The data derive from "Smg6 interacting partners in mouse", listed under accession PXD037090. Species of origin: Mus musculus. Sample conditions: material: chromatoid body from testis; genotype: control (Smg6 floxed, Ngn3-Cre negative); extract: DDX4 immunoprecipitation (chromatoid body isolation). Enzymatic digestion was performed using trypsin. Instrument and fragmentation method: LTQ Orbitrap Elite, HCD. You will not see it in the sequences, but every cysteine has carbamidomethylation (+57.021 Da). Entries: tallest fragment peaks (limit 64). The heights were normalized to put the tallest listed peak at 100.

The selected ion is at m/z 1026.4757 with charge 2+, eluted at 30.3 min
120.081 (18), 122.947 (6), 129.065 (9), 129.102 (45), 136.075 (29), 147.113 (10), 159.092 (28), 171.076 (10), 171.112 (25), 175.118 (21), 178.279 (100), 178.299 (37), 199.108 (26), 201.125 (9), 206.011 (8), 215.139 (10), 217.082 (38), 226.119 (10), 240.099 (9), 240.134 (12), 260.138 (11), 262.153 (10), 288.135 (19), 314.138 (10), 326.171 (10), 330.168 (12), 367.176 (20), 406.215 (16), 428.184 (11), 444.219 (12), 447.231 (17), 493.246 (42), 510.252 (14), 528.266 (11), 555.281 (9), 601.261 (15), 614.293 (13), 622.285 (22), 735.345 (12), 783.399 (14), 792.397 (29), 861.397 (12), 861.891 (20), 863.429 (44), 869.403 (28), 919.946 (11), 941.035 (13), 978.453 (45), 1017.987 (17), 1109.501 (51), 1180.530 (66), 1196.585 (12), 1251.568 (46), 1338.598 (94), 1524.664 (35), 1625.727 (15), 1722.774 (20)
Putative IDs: {"TDLPTWSAAMDAGLESMQK": 0.99}
Mods: none | Chemical formula: C87H138N22O31S2 | Calculated mass: 2050.9340 Da | Precursor mass error: +1.4 ppm | Bonds covered: 15 of 18 | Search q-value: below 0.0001 | Organism: Mus musculus | Stretches of unproven order: T1-D2, G13-L14, M17-Q18
Fragment matches:
1338.598,y13
1180.530,y11
1109.501,y10
1251.568,y12
129.102,y1-H2O
978.453,y9
863.429,y8
493.246,y4
217.082,b2
1524.664,y14
792.397,y7
159.092,Imm-W
199.108,internal PT
171.112,internal GL
622.285,y5
1722.774,y16
861.891,y16++
288.135,internal TW
406.215,y3
1625.727,y15
510.252,b5-H2O
614.293,internal PTWSAA
330.168,b3
260.138,internal TW-CO
528.266,b5
147.113,y1
326.171,internal DLP
129.065,internal AG